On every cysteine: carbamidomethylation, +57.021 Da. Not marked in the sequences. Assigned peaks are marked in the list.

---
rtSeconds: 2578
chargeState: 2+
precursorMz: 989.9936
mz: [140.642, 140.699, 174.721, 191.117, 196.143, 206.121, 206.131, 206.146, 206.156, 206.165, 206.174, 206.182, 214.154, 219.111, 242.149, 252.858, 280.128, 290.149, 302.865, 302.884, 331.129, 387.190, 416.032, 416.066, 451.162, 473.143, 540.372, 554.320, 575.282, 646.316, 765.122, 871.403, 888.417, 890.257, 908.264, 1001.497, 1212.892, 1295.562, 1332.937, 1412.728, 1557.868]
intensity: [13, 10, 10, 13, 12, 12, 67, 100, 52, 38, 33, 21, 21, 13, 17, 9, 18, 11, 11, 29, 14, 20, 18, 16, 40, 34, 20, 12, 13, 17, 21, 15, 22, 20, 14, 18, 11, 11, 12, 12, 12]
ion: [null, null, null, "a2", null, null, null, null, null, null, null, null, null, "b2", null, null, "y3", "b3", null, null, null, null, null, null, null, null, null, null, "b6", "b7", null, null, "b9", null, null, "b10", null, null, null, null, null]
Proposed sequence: AFAGDIANQLATDAVQIFGG
Confidence in the match: 0.90
PTMs: none
Chemical formula: C88H135N23O29
Precursor mass error: -3.5 ppm
Matched intensity: 14%
Protein match: Medium-chain specific acyl-CoA dehydrogenase, mitochondrial (Acadm, P45952)
Residues: 359-378
Protein's organism: Mus musculus
Precursor neutral mass: 1977.973 Da
Stretches of unproven order: A1-F2, G4-I6, N8-Q9, A11-I17, F18-G20

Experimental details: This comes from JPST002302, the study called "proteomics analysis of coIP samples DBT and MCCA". Sample origin: Mus musculus. Sample details: genotype: wild type; treatment: anti-DBT antibody pull-down. Peptides were generated by digestion with trypsin. Recorded with HCD fragmentation (instrument: Q Exactive).